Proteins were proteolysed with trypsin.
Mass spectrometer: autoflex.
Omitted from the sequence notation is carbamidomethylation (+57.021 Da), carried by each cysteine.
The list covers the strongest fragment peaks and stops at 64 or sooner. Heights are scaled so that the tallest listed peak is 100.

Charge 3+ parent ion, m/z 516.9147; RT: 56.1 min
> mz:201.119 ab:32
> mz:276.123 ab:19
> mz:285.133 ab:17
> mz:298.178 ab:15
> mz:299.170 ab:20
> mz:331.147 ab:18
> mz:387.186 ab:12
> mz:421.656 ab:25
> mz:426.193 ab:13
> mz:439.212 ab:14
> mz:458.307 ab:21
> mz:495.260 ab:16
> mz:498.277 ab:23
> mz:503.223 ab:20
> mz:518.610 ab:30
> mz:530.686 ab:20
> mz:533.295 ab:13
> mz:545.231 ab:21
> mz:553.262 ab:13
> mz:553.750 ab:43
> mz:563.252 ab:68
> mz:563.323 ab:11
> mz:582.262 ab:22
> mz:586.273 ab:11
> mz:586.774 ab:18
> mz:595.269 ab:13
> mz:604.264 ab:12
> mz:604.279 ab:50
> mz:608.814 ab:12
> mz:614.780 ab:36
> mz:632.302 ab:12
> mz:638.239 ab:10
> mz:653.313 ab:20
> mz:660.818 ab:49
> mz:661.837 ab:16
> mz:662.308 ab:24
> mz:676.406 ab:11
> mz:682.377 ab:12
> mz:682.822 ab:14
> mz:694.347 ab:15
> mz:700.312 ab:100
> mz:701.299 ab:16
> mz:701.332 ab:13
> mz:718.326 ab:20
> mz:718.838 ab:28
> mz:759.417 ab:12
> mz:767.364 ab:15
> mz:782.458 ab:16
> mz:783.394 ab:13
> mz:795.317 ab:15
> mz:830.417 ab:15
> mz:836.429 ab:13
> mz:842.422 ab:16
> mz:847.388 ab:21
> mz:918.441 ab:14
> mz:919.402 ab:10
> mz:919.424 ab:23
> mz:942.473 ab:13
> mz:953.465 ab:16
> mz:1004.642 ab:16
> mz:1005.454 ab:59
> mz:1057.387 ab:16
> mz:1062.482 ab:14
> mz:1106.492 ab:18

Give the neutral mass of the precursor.
1547.722 Da, from (m/z − 1.00728) × 3.

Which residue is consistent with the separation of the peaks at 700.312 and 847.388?
The match is phenylalanine (F): gap 147.076, residue mass 147.068.

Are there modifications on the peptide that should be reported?
No reportable modification.

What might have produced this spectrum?
LDLTTSAFHWSDR [99%]

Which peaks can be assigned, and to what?
563.25: y4 | 700.31: y5 | 847.39: y6 | 1005.45: y8 | 503.22: y8 2+ | 1106.49: y9 | 553.75: y9 2+ | 604.28: y10 2+ | 660.82: y11 2+ | 718.33: y12 2+ | 545.23: y9-NH3 2+ | 595.27: y10-H2O 2+ | 201.12: a2

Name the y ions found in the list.
y4, y5, y6, y8, y9, y10, y11 and y12.